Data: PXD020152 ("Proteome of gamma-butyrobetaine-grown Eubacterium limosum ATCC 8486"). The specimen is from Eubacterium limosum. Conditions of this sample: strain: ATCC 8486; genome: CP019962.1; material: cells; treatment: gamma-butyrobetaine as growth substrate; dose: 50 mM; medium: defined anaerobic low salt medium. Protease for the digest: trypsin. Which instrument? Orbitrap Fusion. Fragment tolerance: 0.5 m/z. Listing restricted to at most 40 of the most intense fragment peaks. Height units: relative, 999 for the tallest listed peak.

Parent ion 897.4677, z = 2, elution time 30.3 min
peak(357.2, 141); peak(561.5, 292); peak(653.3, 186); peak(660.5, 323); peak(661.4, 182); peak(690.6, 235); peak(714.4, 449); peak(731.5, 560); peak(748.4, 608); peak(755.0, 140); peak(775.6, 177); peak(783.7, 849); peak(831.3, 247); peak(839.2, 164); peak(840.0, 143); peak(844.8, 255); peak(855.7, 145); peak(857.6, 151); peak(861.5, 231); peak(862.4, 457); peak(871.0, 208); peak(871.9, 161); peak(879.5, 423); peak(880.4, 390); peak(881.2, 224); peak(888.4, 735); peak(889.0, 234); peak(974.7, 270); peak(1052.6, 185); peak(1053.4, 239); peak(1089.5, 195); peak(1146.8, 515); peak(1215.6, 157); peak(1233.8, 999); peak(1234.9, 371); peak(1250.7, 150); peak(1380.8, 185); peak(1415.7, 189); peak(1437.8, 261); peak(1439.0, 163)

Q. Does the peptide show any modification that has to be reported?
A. No modification to report.

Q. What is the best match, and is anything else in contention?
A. VEGAGFSGDTNVVTVITK
Confidence: confident
Also possible: -

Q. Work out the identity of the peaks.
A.
b4: 357.2
y5 or b6: 561.5
y6: 660.5
y6 isotope: 661.4
y15++: 755.0
y16++: 783.7
y17-H2O++: 839.2
y8-H2O: 855.7
p-H2O++: 888.4
y9: 974.7
y10: 1089.5
y11: 1146.8
b13-H2O: 1215.6
y12: 1233.8
y12 isotope: 1234.9
y13: 1380.8
b15-H2O: 1415.7
y14: 1437.8
y14 isotope: 1439.0

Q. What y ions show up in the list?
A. y6, y9, y10, y11, y12, y13, y14, y15 and y16.

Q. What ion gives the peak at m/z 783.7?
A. The signal at m/z 783.7 corresponds to y16++, namely the last 16 residues (GAGFSGDTNVVTVITK), charge 2+.

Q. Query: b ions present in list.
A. b4.

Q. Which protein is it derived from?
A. Coenzyme A biosynthesis bifunctional protein CoaBC (coaBC, A0AAC9QX68), residues 354 to 371; the same sequence is also encoded elsewhere (other genes: 1).